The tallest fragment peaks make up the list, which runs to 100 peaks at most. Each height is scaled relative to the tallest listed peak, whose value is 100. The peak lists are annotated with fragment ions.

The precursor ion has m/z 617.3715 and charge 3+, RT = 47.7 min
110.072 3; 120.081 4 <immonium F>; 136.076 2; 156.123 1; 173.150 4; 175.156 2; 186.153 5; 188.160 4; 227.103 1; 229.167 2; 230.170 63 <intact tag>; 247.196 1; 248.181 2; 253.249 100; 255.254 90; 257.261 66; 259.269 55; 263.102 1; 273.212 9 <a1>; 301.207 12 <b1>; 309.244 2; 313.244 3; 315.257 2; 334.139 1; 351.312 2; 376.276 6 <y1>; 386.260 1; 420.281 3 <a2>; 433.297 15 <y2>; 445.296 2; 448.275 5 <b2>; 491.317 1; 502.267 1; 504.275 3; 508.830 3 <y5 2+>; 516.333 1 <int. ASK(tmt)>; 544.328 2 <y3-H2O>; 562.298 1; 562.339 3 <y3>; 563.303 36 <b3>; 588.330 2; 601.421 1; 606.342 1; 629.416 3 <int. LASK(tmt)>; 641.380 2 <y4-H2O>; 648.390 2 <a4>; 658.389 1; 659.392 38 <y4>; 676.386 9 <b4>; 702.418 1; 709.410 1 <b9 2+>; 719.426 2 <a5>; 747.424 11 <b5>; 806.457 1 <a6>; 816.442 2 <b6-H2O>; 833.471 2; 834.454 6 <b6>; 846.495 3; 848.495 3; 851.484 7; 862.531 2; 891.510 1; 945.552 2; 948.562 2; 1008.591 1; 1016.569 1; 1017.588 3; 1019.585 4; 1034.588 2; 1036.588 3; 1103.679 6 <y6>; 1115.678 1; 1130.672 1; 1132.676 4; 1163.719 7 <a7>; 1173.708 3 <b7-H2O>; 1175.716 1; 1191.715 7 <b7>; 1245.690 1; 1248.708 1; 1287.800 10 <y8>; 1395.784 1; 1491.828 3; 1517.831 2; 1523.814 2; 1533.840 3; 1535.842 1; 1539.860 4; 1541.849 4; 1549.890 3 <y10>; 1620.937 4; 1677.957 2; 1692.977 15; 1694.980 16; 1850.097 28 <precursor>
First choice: (tmt)-AFDLASK(tmt)PEGK(tmt)
Confidence in the match: almost certain
Molecular formula: C76[13C]12H143N16[15N]3O23
Monoisotopic mass: 1849.0918 Da
Error: +0.5 ppm
Intensity explained: 39%
Bonds covered: 10 of 10
Order not shown by the fragments: none

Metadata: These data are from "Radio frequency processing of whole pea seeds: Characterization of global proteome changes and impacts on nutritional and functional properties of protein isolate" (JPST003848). Origin (species): Lathyrus oleraceus subsp. oleraceus. Conditions of this sample: material: seed protein isolate. Proteolysis was carried out with trypsin. Data were collected on Q Exactive.